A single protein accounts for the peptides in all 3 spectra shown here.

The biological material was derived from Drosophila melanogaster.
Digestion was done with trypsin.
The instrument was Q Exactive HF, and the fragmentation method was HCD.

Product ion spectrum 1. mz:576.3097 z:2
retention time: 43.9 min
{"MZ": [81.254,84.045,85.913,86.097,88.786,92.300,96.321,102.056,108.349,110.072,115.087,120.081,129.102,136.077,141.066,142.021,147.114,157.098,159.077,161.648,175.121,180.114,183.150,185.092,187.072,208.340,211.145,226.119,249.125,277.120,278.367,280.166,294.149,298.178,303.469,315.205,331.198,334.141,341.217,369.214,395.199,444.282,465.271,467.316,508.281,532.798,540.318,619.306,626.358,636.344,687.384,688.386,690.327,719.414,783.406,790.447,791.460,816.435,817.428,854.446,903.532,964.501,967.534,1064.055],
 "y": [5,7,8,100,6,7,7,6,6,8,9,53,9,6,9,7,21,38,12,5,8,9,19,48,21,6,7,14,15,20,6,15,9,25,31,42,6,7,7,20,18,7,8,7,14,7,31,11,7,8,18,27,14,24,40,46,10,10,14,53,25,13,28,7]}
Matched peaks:
147.11	y1
294.15	y2
395.20	y3
508.28	y4
636.34	y5
783.41	y6
854.45	y7
967.53	y8
532.80	y9^2
185.09	b2
298.18	b3
369.21	b4
129.10	y1-18
277.12	y2-17
331.20	y3-64
444.28	y4-64
619.31	y5-17
719.41	y6-64
790.45	y7-64
903.53	y8-64
280.17	b3-18
157.10	a2
341.22	a4
183.15	internal-PI-28
211.15	internal-PI
84.05	immonium Q-17
86.10	immonium L/I
120.08	immonium F
Matches:
1. SPIAFQITM(+15.99)K [99%]
Apparently also in the isolation window: GEFEFPQPAK (2+, m/z 575.28): b2 187.07, y3 315.21, b3 334.14, y5 540.32, y6 687.38

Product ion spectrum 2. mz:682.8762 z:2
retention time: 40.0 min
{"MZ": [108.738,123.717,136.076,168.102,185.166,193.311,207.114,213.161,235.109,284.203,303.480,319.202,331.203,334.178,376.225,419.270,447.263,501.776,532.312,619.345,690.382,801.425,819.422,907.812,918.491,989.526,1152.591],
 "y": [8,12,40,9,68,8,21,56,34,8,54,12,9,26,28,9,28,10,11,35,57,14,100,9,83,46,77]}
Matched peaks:
319.20	y3
532.31	y5
619.35	y6
690.38	y7
819.42	y8
918.49	y9
989.53	y10
1152.59	y11
213.16	b2
376.23	b3
447.26	b4
185.17	a2
419.27	a4
207.11	internal-YA-28
235.11	internal-YA
334.18	internal-VYA
136.08	immonium Y
Matches:
1. LVYAVEASNVATK [99%]

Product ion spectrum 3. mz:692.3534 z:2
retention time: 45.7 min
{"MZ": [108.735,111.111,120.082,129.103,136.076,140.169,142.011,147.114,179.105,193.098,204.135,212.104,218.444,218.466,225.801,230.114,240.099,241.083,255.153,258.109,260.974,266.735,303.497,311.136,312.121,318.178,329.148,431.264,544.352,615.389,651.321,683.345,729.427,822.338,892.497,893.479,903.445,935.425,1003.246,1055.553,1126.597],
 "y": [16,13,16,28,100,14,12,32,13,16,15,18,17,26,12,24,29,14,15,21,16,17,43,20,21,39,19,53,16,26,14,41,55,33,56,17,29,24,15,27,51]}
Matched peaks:
147.11	y1
318.18	y3
431.26	y4
544.35	y5
615.39	y6
729.43	y7
892.50	y8
1055.55	y9
1126.60	y10
258.11	b2
329.15	b3
129.10	y1-18
240.10	b2-18
241.08	b2-17
311.14	b3-18
312.12	b3-17
822.34	b7-18
935.43	b8-18
230.11	a2
683.35	p-18^2
136.08	immonium Y
Matches:
1. QEAYYNAILGNK [90%]

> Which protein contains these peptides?
type I protein arginine methyltransferase (Art8, Q8SX32).

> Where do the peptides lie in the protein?
QEAYYNAILGNK (25-36), LVYAVEASNVATK (65-77), SPIAFQITMK (285-294).

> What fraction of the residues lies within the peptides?
The coverage comes to 35 of 341 residues, or 10%.